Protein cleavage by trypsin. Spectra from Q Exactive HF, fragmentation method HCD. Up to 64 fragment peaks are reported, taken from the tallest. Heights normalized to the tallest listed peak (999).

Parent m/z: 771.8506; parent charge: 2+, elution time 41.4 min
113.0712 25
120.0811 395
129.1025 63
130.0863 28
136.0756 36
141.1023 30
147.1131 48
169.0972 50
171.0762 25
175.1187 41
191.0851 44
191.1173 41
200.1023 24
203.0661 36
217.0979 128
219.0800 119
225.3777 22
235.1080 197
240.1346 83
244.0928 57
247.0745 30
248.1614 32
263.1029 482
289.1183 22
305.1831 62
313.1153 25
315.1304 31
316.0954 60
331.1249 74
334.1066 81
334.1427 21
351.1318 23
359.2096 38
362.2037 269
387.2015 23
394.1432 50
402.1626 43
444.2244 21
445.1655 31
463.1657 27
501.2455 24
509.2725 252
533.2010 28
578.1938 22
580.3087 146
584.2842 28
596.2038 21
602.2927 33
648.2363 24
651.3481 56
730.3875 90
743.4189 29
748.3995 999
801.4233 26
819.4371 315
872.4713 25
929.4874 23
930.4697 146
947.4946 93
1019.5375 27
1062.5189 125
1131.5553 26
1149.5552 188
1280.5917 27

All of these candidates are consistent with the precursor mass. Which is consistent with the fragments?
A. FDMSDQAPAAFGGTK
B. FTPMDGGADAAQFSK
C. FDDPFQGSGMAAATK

A, peptide FDMSDQAPAAFGGTK.

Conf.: 0.99
Peaks accounted for: 147.1131 = y1 +K | 248.1614 = y2 +T | 305.1831 = y3 +G | 362.2037 = y4 +G | 509.2725 = y5 +F | 580.3087 = y6 +A | 651.3481 = y7 +A | 748.3995 = y8 +P | 819.4371 = y9 +A | 947.4946 = y10 +Q | 1062.5189 = y11 +D | 1149.5552 = y12 +S | 1280.5917 = y13 +M | 263.1029 = b2 +FD | 394.1432 = b3 +M | 596.2038 = b5 +SD | 129.1025 = y1-H2O | 130.0863 = y1-NH3 | 730.3875 = y8-H2O | 801.4233 = y9-H2O | 929.4874 = y10-H2O | 930.4697 = y10-NH3 | 463.1657 = b4-H2O | 578.1938 = b5-H2O | 235.1080 = a2 | 141.1023 = internal-AP-CO | 169.0972 = internal-AP | 191.0851 = internal-MS-CO | 200.1023 = internal-QA | 203.0661 = internal-SD | 219.0800 = internal-MS | 240.1346 = internal-APA | 244.0928 = internal-DQ | 247.0745 = internal-DM | 313.1153 = internal-SDQ-H2O | 315.1304 = internal-DQA | 316.0954 = internal-DMS-H2O | 331.1249 = internal-SDQ | 334.1066 = internal-DMS | 387.2015 = internal-PAAF | 402.1626 = internal-SDQA | 444.2244 = internal-PAAFG | 501.2455 = internal-PAAFGG | 120.0811 = imm. F